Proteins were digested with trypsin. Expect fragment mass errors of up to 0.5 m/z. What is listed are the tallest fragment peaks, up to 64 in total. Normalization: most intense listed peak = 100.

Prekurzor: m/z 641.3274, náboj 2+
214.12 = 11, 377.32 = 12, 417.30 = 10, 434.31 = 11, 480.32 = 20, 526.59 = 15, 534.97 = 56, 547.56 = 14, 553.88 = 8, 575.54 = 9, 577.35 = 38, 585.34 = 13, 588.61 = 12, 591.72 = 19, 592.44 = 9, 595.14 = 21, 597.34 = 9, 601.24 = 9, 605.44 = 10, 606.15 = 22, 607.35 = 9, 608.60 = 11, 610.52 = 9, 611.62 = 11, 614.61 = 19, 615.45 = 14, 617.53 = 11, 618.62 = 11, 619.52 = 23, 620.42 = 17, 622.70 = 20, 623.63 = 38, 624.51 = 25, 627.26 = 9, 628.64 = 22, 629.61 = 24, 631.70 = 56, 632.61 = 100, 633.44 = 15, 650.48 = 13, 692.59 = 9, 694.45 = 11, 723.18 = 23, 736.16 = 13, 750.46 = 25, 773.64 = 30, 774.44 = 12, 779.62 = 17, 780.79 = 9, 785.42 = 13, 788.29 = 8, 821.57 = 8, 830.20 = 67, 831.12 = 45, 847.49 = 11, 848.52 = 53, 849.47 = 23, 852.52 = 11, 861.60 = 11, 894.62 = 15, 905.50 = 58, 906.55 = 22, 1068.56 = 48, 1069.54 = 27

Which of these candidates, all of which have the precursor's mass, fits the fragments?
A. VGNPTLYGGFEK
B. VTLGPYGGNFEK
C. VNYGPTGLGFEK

Answer: C (VNYGPTGLGFEK). The counts of b and y ions that match are 2 for A, 2 for B and 11 for C.

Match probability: 99%
Fragment ions:
480.32  y4
650.48  y6
848.52  y8
905.50  y9
1068.56  y10
534.97  y10 2+
214.12  b2
377.32  b3
434.31  b4
417.30  b4-NH3
785.42  b8-NH3
632.61  parent-H2O 2+
849.47  y8 isotope
906.55  y9 isotope
1069.54  y10 isotope